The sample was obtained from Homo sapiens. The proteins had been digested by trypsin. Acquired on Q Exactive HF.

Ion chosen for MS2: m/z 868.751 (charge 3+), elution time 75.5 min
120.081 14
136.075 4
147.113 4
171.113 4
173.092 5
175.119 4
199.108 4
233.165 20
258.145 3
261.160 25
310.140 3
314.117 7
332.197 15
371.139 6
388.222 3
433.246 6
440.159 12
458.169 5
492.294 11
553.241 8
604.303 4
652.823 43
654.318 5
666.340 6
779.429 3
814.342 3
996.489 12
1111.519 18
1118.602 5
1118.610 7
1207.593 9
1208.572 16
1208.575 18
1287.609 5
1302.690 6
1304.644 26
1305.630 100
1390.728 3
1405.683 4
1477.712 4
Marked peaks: 147.113 [y1 +K] | 666.340 [y5] | 779.429 [y6 +I] | 1118.610 [y9 +PEL] | 1302.690 [y11 +PS] | 314.117 [b3 +C(pyrocam)AV] | 371.139 [b4 +G] | 458.169 [b5 +S] | 258.145 [y2-NH3] | 440.159 [b5-H2O] | 553.241 [b6-H2O] | 136.075 [imm. Y]
Rank 1: C(pyrocam)AVGSILSEGEESPSPELIDLYQK 40%
Neutral mass: 2603.231 Da